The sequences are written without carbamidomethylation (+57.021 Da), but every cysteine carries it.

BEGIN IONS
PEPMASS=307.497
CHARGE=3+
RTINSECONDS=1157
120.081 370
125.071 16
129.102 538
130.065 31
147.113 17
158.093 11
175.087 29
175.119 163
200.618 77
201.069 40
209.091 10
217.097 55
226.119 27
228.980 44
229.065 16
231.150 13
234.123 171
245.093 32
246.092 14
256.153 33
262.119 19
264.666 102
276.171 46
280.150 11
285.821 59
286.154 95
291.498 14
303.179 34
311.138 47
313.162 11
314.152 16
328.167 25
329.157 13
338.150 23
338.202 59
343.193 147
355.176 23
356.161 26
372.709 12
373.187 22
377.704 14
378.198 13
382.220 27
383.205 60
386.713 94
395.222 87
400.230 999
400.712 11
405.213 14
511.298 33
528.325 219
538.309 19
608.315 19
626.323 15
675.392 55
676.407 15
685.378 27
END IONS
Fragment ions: 120.081 = Imm-F; 158.093 = y_1-NH3; 175.119 = y_1; 200.618 = y_3^2; 226.119 = internal-PQ; 229.065 = b_2-NH3; 234.123 = internal-NF-CO; 246.092 = b_2; 256.153 = y_4-NH3^2; 262.119 = internal-NF; 264.666 = y_4^2; 276.171 = internal-FK; 286.154 = y_2-NH3; 303.179 = y_2; 338.202 = y_5^2; 382.220 = y_3-H2O; 383.205 = y_3-NH3; 386.713 = y_6-NH3^2; 395.222 = y_6^2; 400.230 = y_3; 511.298 = y_4-NH3; 528.325 = y_4; 675.392 = y_5
Leading candidate: MNFKPQR
Chance of being right: 0.99
Intensity explained: 66%; Bonds covered: 6 of 6; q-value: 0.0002; Neutral mass: 919.469 Da; Stretches of unproven order: none

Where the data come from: The sample: organism: Metallosphaera javensis and Candidatus Micrarchaeota ARM-1; material: whole cells; treatment: co-culture with symbiont ARM-1. Digest: trypsin. Acquisition: HCD on Orbitrap Exploris 480.